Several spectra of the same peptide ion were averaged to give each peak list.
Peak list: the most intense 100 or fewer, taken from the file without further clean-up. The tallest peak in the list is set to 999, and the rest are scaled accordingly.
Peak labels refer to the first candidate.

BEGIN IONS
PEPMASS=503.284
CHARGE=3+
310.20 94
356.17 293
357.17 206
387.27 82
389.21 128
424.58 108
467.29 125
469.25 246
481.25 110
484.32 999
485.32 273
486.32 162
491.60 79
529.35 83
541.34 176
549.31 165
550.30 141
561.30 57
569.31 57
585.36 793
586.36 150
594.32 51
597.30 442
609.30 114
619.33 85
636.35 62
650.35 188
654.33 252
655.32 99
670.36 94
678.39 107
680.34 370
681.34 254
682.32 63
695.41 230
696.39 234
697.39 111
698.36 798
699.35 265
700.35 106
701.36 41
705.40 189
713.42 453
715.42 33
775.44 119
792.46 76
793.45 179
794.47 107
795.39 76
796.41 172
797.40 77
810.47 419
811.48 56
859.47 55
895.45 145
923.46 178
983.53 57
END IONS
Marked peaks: 484.32: y4; 698.36: b6; 585.36: y5; 713.42: y6; 597.30: b5; 810.47: y7; 680.34: b6-H2O; 356.17: b3; 485.32: y4 13C; 699.35: b6 13C; 681.34: b6-NH3; 469.25: b4; 696.39: y6-NH3; 695.41: y6-H2O; 793.45: y7-NH3; 923.46: b8; 486.32: y4 13C2; 586.36: y5 13C; 895.45: a8; 389.21: b7-H2O++; 467.29: y4-NH3; 609.30: b11-NH3++; 697.39: y6-NH3 13C; 700.35: b6 13C2; 670.36: a6; 387.27: y3; 795.39: b7; 792.46: y7-H2O; 636.35: y11-H2O++; 569.31: a5; 811.48: y7 13C; 701.36: b6 13C3
Peptide: AFHLQTPQTPIVR, probability 0.99
Elemental formula: C69H110N20O18
Monoisotopic mass: 1506.8307 Da
Matched intensity: 74%
Bonds covered: 8 of 12
Residues the ladder does not order: A1-H3, I11-R13

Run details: The specimen is from Zea mays. Ion dissociation was performed by CID.